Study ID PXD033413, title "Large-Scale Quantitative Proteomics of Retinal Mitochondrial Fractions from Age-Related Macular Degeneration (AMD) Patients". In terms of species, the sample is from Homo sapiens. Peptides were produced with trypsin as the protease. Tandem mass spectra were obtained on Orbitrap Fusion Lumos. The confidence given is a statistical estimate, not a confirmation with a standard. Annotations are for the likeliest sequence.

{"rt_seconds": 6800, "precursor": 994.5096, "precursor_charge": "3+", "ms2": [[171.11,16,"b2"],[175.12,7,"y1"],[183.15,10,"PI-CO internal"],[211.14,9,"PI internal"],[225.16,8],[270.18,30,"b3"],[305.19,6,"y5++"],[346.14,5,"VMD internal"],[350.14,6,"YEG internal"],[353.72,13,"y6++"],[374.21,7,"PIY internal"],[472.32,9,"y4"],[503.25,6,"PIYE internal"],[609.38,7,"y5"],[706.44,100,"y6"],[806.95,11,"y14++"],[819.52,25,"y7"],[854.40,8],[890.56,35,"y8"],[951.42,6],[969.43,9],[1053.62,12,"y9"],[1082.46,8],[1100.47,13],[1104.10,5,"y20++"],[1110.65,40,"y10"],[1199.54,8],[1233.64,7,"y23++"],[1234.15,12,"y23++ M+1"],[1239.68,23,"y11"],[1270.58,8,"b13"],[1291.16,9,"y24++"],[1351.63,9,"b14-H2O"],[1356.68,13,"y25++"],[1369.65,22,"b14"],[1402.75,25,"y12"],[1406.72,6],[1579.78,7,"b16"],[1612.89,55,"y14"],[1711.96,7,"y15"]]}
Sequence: GIVMDSGDGVTHTVPIYEGYALPHAILR (firm)
Modified residues: none; Elemental formula: C134H209N35O40S; Calculated monoisotopic mass: 2980.5117 Da; Order not shown by the fragments: G1-I2, S6-D8, G9-T13, P15-I16, A25-L27